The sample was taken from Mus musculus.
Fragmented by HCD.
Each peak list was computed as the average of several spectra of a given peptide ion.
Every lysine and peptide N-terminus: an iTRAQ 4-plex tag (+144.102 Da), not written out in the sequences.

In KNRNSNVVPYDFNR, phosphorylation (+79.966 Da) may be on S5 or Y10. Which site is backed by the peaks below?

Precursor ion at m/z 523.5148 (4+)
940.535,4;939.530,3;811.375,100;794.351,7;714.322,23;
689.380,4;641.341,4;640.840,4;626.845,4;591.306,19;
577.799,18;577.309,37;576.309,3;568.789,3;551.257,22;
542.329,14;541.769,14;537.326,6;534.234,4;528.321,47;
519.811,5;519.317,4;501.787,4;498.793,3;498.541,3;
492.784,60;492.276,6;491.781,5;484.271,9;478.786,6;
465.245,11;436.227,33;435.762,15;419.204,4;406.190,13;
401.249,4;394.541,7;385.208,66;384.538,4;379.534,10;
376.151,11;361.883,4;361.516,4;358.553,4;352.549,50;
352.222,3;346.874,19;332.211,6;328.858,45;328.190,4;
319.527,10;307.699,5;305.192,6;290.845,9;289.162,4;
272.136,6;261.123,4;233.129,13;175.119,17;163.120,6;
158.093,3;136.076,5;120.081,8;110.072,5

It is on S5, making the peptide KNRNS[+79.9663]NVVPYDFNR. Ion(s) b7++ at 591.306, y5 at 714.322 and y6 at 811.375: match for S5, no match for Y10.

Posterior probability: 99%
Labelled peaks:
y1	175.119
y2	289.162
y3	436.227
y4	551.257
y5	714.322
y6	811.375
y6++	406.190
b4++	401.249
b6++	541.769
b6+++	361.516
b7++	591.306
b7+++	394.541
b8++	640.840
y1-NH3	158.093
y2-NH3	272.136
y3-NH3	419.204
y4-NH3	534.234
y6-NH3	794.351
b5-H3PO4++	435.762
b6-H3PO4++	492.784
int. PY-CO	233.129
int. PY	261.123
int. PYD	376.151
Imm-F	120.081
Imm-Y	136.076
b8++ iso1	641.341